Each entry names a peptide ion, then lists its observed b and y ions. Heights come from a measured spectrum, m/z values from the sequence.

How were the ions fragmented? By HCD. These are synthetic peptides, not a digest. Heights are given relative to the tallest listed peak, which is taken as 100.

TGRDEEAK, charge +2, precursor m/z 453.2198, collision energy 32
	147.113		57 y1
	218.150		45 y2
	344.648		6 b6^2
	430.204		17 b4
	476.235		5 y4
	559.247		20 b5
	688.290		100 b6
	759.327		43 b7

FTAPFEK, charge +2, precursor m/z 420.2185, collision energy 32
	147.113		50 y1
	249.123		11 b2
	276.155		25 y2
	520.277		100 y4
	591.314		56 y5
	692.361		45 y6

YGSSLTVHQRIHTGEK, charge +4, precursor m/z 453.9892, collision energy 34
	147.113		100 y1
	221.092		15 b2
	333.177		14 y3
	423.211		23 b8^2
	434.225		23 y4
	473.600		11 y12^3
	553.297		76 y9^2
	556.281		12 b15^3
	571.283		22 y5
	602.831		29 y10^2
	653.355		100 y11^2
	709.897		56 y12^2
	753.413		41 y13^2
	968.527		25 y8
	1105.586		15 y9

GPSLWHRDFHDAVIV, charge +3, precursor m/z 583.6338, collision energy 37
	118.086		23 y1
	155.081		10 b2
	231.170		15 y2
	242.114		13 b3
	355.198		4 b4
	541.277		5 b5
	548.770		3 b9^2
	617.299		12 b10^2
	674.813		100 b11^2
	678.336		4 b6
	710.331		76 b12^2
	759.865		10 b13^2
	834.437		3 b7
	949.464		11 b8
	1096.532		7 b9

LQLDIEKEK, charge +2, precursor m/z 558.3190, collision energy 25
	147.113		8 y1
	242.150		72 b2
	276.155		3 y2
	355.234		9 b3
	404.250		6 y3
	437.748		5 y7^2
	470.261		6 b4
	501.777		21 y8^2
	533.293		7 y4
	583.345		2 b5
	646.377		11 y5
	712.388		2 b6
	761.404		27 y6
	840.483		1 b7
	874.488		100 y7
	969.525		5 b8
	1002.547		5 y8

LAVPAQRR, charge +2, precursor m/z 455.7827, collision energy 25
	175.119		28 y1
	185.128		59 b2
	284.197		19 b3
	314.188		100 y5^2
	363.722		38 y6^2
	399.241		15 y7^2
	627.369		76 y5
	726.437		5 y6
	736.446		18 b7

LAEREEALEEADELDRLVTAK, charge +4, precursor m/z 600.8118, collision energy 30
	147.113		16 y1
	185.128		25 b2
	218.150		11 y2
	268.164		1 y7^3
	300.161		2 b5^2
	314.171		2 b3
	319.198		17 y3
	344.229		4 y6^2
	364.682		10 b6^2
	400.201		17 b7^2
	401.743		5 y7^2
	410.894		3 y11^3
	418.266		3 y4
	456.743		4 b8^2
	458.285		8 y8^2
	470.272		3 b4
	521.264		6 b9^2
	522.806		19 y9^2
	534.618		4 y14^3
	580.320		29 y10^2
	585.786		2 b10^2
	599.315		4 b5
	615.838		57 y11^2
	680.359		84 y12^2
	687.451		3 y6
	696.359		7 y18^3
	728.357		23 b6
	728.366		23 b19^3
	739.373		50 y19^3
	744.881		100 y13^2
	763.052		58 y20^3
	799.394		83 b7
	801.423		23 y14^2
	836.941		4 y15^2
	857.394		3 b15^2
	912.479		26 b8
	915.562		2 y8
	1041.521		10 b9
	1044.605		3 y9
	1159.632		2 y10
	1170.564		2 b10

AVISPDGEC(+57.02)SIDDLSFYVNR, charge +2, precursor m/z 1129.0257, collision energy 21
	171.113		1 b2
	175.119		2 y1
	284.197		1 b3
	289.162		1 y2
	371.229		1 b4
	388.230		1 y3
	551.294		2 y4
	698.362		1 y5
	769.373		1 b8
	785.394		2 y6
	943.915		10 y16^2
	987.431		9 y17^2
	1013.505		1 y8
	1043.973		3 y18^2
	1129.519		100 b11
	1328.648		1 y11
	1472.657		1 b14
	1488.679		1 y12
	1886.823		2 y16
	1973.854		1 y17

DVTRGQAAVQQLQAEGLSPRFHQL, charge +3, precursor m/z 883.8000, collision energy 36
	132.102		2 y1
	215.103		3 b2
	260.160		3 y2
	364.688		8 b7^2
	397.219		3 y3
	400.206		13 b8^2
	449.741		8 b9^2
	472.251		3 b4
	513.770		8 b10^2
	577.799		13 b11^2
	627.833		2 y11^2
	634.341		8 b12^2
	657.331		7 b6
	728.369		12 b7
	733.889		5 b14^2
	797.442		16 y6
	799.406		37 b8
	812.434		3 y14^2
	884.474		100 y7
	898.474		36 b9
	997.558		4 y8
	1026.533		17 b10
	1054.579		26 y9
	1154.591		11 b11
	1183.622		13 y10
	1195.620		4 b22^2
	1254.659		17 y11
	1267.675		6 b12
	1267.683		6 y23^2
	1382.718		8 y12

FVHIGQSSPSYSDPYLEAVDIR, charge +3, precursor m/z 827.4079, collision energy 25
	175.119		7 y1
	202.119		1 y3^2
	247.144		1 b2
	288.203		46 y2
	384.203		8 b3
	403.230		17 y3
	408.235		2 y7^2
	477.246		2 b9^2
	497.287		8 b4
	502.298		15 y4
	520.762		5 b10^2
	538.293		100 y9^2
	554.309		2 b5
	573.336		36 y5
	595.806		12 y10^2
	602.293		9 b11^2
	645.809		7 b12^2
	682.367		8 b6
	702.378		62 y6
	703.323		26 b13^2
	720.854		3 y12^2
	751.849		11 b14^2
	769.399		10 b7
	812.896		16 y14^2
	815.462		44 y7
	833.381		16 b15^2
	856.431		34 b8
	889.923		10 b16^2
	954.444		7 b17^2
	978.525		29 y8
	989.963		5 b18^2
	1040.516		16 b10
	1075.578		97 y9
	1117.540		2 y20^2
	1190.605		16 y10
	1203.579		8 b11
	1277.637		17 y11
	1290.611		8 b12
	1405.638		49 b13
	1440.701		3 y12
	1665.754		2 b15

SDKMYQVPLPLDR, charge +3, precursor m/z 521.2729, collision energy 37
	175.119		35 y1
	203.066		3 b2
	250.645		10 y4^2
	290.146		3 y2
	331.161		5 b3
	355.713		2 y6^2
	377.165		3 b6^2
	403.230		6 y3
	462.202		10 b4
	500.283		90 y4
	613.367		9 y5
	625.265		12 b5
	710.420		100 y6
	753.324		14 b6
	809.488		3 y7
	852.392		7 b7

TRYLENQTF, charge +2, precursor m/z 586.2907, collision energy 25
	166.086		45 y1
	258.156		9 b2
	267.134		53 y2
	332.177		2 b5^2
	389.198		15 b6^2
	395.193		3 y3
	421.219		3 b3
	453.227		27 b7^2
	503.751		68 b8^2
	509.235		3 y4
	534.303		29 b4
	663.346		49 b5
	777.389		34 b6
	905.448		100 b7
	914.425		2 y7
	1006.495		40 b8